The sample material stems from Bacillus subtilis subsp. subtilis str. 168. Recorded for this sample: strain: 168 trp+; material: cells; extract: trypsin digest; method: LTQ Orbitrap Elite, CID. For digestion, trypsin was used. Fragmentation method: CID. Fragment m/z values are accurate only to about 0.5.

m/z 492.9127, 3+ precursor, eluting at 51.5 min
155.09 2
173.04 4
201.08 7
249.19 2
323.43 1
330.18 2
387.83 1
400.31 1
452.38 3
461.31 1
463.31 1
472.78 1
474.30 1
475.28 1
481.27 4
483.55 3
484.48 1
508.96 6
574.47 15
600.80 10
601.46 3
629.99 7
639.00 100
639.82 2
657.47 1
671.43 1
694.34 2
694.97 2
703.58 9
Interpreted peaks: y8²⁺ (452.38), y9²⁺ (508.96), y11²⁺ (639.00), b2 (201.08), y11-H2O²⁺ (629.99), y10²⁺ or b5 (574.47), y12²⁺ or b6 (703.58)
Call: AEEMIEEGKELAK
P(correct): 0.99
Modified residues: none
Elemental formula: C62H105N15O24S
Calculated mass: 1475.7178 Da
Intensity explained: 75%
Taxon: Bacillus subtilis
Stretches of unproven order: A1-E2, E3-M4, E6-K13